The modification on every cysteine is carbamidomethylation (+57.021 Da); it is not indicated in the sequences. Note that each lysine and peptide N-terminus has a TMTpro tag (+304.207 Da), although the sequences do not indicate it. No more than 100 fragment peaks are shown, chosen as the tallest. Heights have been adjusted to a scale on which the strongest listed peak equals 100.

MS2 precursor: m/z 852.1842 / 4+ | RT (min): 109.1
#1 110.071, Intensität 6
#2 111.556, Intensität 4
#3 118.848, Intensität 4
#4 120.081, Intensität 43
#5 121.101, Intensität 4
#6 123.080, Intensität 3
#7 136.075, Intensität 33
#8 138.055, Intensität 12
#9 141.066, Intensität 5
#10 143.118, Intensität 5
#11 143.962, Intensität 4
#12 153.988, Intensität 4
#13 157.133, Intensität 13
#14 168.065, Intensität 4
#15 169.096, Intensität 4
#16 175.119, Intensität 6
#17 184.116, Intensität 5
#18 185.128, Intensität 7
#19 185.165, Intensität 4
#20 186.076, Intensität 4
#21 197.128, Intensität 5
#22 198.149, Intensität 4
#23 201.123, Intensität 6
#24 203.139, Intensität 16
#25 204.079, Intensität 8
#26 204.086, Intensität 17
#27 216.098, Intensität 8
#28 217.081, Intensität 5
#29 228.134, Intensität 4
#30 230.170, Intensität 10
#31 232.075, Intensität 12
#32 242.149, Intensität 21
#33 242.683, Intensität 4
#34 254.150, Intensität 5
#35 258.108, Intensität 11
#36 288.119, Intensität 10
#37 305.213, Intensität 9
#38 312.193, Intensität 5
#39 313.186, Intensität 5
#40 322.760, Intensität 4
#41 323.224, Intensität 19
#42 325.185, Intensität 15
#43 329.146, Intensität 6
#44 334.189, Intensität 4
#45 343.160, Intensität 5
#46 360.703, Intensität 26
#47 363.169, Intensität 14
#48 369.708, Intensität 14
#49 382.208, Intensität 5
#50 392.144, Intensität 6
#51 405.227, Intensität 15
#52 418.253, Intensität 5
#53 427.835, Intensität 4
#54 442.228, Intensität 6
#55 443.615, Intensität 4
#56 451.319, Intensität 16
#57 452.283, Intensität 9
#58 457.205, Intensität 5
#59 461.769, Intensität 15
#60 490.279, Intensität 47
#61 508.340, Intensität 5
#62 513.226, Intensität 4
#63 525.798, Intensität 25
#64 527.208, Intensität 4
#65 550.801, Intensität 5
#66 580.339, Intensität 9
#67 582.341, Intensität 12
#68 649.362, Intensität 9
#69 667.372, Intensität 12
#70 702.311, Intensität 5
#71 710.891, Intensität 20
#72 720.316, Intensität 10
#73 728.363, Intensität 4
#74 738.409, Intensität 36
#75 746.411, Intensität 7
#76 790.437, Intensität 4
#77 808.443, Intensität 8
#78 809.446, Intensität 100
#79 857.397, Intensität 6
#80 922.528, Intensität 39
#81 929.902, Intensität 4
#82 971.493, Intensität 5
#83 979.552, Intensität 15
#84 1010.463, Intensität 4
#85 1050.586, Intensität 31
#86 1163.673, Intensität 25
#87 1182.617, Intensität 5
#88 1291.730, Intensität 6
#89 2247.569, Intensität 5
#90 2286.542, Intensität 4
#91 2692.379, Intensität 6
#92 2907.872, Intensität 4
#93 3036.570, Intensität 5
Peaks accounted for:
120.08	immonium F
136.08	immonium Y
185.13	y2-H2O
203.14	y2
242.15	AIG internal
288.12	EAS internal
305.21	tag ion
313.19	ALQ internal
329.15	QEA internal
363.17	y3
392.14	FED internal
442.23	ALQE internal
452.28	b1
580.34	b2
649.36	b3-H2O
667.37	b3
738.41	b4
809.45	b5
922.53	b6
979.55	b7
1050.59	b8
1163.67	b9
1291.73	b10
Likeliest peptide: FQSAAIGALQEASEAYLVGLFEDTNLCAI
Confidence: 0.90
Modifications: only the fixed ones | Calculated monoisotopic mass: 3404.7135 Da | Precursor error: -1.7 ppm | Explained intensity: 46% | Cleavages seen: 12 of 28 | Source protein: Histone H3.3 (H3-3A, P84243) | Protein positions: 85-113 | Measured neutral mass: 3404.708 Da | Cleavage: one end was not made by the enzyme | Order taken from the database: E11-L26, A28-I29

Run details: The material is from Homo sapiens. Proteolytic enzyme: trypsin. The peptide ions were fragmented by HCD; the mass spectrometer was Orbitrap Exploris 480.